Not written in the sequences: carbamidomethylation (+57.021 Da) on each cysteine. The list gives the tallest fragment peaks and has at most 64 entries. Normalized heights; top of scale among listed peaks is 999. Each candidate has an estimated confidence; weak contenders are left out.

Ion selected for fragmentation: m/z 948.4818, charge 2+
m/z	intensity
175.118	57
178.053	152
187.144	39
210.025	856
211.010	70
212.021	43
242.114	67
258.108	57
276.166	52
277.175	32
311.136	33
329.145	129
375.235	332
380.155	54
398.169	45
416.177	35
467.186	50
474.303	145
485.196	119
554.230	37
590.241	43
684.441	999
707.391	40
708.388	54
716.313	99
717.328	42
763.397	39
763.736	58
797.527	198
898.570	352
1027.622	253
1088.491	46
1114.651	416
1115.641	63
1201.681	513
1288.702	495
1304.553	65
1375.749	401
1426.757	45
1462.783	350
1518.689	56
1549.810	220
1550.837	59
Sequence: ASTSSSSSSSETLPLVVTR (99%)
Modifications: none
Formula: C77H134N22O33
Calculated monoisotopic mass: 1894.9484 Da
Explained intensity: 69%
Neutral mass: 1894.949 Da
Residues the ladder does not order: A1-S4, P14-L15
Peak annotations:
| m/z | ion |
|---|---|
| 684.441 | y6 |
| 1201.681 | y11 |
| 1288.702 | y12 |
| 1114.651 | y10 |
| 1375.749 | y13 |
| 898.570 | y8 |
| 1462.783 | y14 |
| 375.235 | y3 |
| 1027.622 | y9 |
| 1549.810 | y15 |
| 797.527 | y7 |
| 474.303 | y4 |
| 329.145 | b4-H2O |
| 242.114 | b3-H2O |
| 175.118 | y1 |
| 276.166 | y2 |
| 590.241 | b7-H2O |
| 416.177 | b5-H2O |

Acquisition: The biological source of the sample is Arabidopsis thaliana. Experimental condition: strain: Col-0; material: flower buds. Cleavage enzyme: trypsin. Mass spectrometer: Q Exactive.